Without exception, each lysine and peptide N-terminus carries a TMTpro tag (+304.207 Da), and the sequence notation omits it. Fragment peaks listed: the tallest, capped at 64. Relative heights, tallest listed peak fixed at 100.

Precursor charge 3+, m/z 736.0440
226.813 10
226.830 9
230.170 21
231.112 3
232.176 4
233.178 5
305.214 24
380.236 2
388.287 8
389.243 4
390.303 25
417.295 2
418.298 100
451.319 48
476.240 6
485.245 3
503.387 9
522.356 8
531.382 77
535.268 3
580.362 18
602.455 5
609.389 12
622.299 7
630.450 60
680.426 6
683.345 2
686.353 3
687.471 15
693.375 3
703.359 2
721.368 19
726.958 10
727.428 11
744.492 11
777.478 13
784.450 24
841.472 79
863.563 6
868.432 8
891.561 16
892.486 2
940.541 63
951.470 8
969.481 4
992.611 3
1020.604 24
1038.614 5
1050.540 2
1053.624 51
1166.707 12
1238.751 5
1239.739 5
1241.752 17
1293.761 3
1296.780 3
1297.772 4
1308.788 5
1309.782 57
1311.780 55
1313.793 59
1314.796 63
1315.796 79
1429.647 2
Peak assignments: [(451.32, "y1"), (522.36, "y2"), (609.39, "y3"), (680.43, "y4"), (777.48, "y5"), (389.24, "y5²⁺"), (535.27, "b2"), (622.30, "b3"), (721.37, "b4"), (868.43, "b5"), (969.48, "b6"), (1429.65, "b10"), (380.24, "y5-H2O²⁺"), (703.36, "b4-H2O"), (951.47, "b6-H2O"), (1050.54, "b7-H2O"), (693.38, "a4"), (305.21, "cleaved tag")]
Shortlist:
* DDSVFTVMDDPASAK: fairly high
Modified residues: only the fixed ones
Molecular formula: C83[13C]14H154N18[15N]4O33S
Monoisotopic mass: 2205.1120 Da
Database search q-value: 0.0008
Neutral mass: 2205.110 Da
Termini: one end was not made by the enzyme
Residues the ladder does not order: D1-D2, V7-D10

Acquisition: The digesting enzyme was trypsin. Tandem mass spectra were obtained on Orbitrap Fusion Lumos.